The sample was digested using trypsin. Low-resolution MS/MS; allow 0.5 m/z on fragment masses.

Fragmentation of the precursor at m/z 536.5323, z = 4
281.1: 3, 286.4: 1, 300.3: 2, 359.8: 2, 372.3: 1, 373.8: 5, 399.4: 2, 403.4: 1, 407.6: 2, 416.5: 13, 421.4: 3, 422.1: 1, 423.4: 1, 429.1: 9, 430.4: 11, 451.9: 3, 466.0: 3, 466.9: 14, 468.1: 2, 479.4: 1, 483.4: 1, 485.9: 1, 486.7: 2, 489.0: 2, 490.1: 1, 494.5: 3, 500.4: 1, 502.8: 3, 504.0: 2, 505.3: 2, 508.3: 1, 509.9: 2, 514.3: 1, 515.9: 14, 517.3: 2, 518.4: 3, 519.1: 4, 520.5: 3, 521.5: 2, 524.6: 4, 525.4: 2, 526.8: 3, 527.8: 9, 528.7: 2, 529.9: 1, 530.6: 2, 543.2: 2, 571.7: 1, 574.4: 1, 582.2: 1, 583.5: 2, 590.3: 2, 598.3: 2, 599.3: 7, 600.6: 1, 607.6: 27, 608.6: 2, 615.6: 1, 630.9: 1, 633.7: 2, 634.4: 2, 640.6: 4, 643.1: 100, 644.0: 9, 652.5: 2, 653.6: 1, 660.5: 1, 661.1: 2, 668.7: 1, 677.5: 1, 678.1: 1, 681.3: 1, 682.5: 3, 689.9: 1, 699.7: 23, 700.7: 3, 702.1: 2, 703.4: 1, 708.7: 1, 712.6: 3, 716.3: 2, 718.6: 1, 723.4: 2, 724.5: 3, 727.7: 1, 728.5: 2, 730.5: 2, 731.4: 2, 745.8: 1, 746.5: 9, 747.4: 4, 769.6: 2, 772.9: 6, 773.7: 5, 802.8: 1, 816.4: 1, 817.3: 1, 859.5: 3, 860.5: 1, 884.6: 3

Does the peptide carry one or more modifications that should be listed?
No, there is none to report.

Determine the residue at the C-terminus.
It is lysine (K).

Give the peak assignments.
ion	m/z
y11(3+)	429.1
b7(2+)	430.4
y12(3+)	466.9
y13(3+)	515.9
b5	599.3
y10(2+) or y5	607.6
y11(2+)	643.1
y12(2+)	699.7
b6	746.5
b6 M+1	747.4
b7	859.5
b7 M+1	860.5

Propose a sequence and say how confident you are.
LKDLEFLAEENFSQFGKK
Chance of being right: 0.98
Alternatives: nothing close

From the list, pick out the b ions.
b5, b6 and b7.